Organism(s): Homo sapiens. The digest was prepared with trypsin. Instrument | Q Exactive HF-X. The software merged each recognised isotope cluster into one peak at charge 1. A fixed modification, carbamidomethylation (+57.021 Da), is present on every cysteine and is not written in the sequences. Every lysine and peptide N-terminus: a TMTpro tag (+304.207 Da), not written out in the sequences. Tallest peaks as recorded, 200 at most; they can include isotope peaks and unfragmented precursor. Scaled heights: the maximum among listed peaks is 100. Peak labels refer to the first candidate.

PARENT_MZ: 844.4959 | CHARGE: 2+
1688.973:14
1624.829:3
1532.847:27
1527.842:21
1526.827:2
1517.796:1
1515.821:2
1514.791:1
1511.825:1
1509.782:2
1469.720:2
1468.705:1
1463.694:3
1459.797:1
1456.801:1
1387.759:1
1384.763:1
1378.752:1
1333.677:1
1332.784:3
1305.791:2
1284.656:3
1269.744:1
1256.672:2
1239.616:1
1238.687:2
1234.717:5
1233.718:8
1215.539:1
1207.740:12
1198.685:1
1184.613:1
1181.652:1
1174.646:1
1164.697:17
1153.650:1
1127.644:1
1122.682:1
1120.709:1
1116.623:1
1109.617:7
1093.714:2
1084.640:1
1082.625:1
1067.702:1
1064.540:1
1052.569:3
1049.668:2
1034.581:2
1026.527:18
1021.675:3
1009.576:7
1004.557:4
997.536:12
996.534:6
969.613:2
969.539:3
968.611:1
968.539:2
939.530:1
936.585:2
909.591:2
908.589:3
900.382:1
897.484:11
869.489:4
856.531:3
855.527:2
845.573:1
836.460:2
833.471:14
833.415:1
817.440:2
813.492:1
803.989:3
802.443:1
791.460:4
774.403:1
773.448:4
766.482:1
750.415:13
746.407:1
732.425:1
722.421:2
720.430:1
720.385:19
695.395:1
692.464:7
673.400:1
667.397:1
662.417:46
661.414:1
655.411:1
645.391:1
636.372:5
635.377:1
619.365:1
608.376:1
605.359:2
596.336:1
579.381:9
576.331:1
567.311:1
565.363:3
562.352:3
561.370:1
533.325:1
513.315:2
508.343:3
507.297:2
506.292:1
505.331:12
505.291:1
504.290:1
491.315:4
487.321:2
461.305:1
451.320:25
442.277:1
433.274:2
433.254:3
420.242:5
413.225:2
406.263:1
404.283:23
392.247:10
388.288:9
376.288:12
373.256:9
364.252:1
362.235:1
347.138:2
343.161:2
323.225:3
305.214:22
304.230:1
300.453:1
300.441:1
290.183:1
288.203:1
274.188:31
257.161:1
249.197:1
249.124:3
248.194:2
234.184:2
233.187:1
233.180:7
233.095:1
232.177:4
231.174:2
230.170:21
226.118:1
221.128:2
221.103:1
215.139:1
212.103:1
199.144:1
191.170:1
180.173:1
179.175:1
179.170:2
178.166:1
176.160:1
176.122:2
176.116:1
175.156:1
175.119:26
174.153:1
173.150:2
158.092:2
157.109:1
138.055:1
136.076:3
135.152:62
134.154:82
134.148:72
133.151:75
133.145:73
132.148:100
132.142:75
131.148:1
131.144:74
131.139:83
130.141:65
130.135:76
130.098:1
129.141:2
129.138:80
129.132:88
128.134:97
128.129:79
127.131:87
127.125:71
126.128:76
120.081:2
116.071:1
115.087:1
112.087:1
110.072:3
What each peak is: 126.128: tag reporter, 127.125: tag reporter, 127.131: tag reporter, 128.129: tag reporter, 128.134: tag reporter, 129.132: tag reporter, 129.138: tag reporter, 129.141: tag reporter, 130.135: tag reporter, 130.141: tag reporter, 131.139: tag reporter, 131.144: tag reporter, 131.148: tag reporter, 132.142: tag reporter, 132.148: tag reporter, 133.145: tag reporter, 133.151: tag reporter, 134.148: tag reporter, 134.154: tag reporter, 135.152: tag reporter, 136.076: immonium Y, 305.214: tag ion, 364.252: a1, 392.247: b1, 451.320: y1, 491.315: b2, 561.370: y2-H2O, 562.352: y2-NH3, 579.381: y2, 605.359: b3, 692.464: y3, 720.385: b4, 833.471: b5, 855.527: y4, 968.539: a6, 968.611: y5, 996.534: b6, 1109.617: b7
Best match: SVNDLYIQK
P(correct): 99%
Next best: n/a
Modifications: only the fixed ones; Calculated monoisotopic mass: 1686.9802 Da; Source protein: Heparin cofactor 2 (SERPIND1, P05546); Residues: 220-228; Neutral mass: 1686.977 Da; Residues the ladder does not order: none